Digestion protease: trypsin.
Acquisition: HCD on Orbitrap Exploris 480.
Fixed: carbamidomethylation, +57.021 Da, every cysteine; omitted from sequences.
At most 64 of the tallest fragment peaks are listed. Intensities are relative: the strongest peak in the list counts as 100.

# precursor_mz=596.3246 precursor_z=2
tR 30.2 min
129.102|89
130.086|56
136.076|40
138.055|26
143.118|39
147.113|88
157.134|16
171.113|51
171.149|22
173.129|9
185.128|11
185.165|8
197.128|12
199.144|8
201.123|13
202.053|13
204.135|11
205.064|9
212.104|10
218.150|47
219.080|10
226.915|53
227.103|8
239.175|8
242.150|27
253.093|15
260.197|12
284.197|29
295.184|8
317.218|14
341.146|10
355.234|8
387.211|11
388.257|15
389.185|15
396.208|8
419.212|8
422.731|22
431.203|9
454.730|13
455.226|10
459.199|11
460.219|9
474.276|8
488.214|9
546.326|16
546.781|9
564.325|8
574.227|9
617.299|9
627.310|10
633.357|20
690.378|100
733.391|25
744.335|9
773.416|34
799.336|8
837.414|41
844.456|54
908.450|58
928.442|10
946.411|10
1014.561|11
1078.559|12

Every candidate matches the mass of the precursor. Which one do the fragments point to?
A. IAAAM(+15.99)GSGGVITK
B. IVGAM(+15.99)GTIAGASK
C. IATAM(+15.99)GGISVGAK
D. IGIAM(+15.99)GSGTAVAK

Chosen: D (IGIAM(+15.99)GSGTAVAK). b and y ions that find a matching peak: 3 for A, 3 for B, 4 for C and 15 for D.

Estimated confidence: high, 99%
Assignments:
147.113: y1+ +K
218.150: y2+ +A
317.218: y3+ +V
388.257: y4+ +A
546.326: y6+ +GT
633.357: y7+ +S
690.378: y8+ +G
837.414: y9+ +M(+15.99)
419.212: y9++
908.450: y10+ +A
454.730: y10++
1078.559: y12+ +GI
171.113: b2+ +IG
284.197: b3+ +I
355.234: b4+ +A
129.102: y1-H2O+
130.086: y1-NH3+
201.123: y2-NH3+
773.416: y9-CH4SO+
387.211: y9-CH4SO++
844.456: y10-CH4SO+
422.731: y10-CH4SO++
1014.561: y12-CH4SO+
143.118: a2+
564.325: parent-CH4SO++
157.134: int(IA-CO)
185.128: int(IA)
205.064: int(M(+15.99)G)
219.080: int(AM(+15.99))
242.150: int(GIA)
389.185: int(GIAM(+15.99))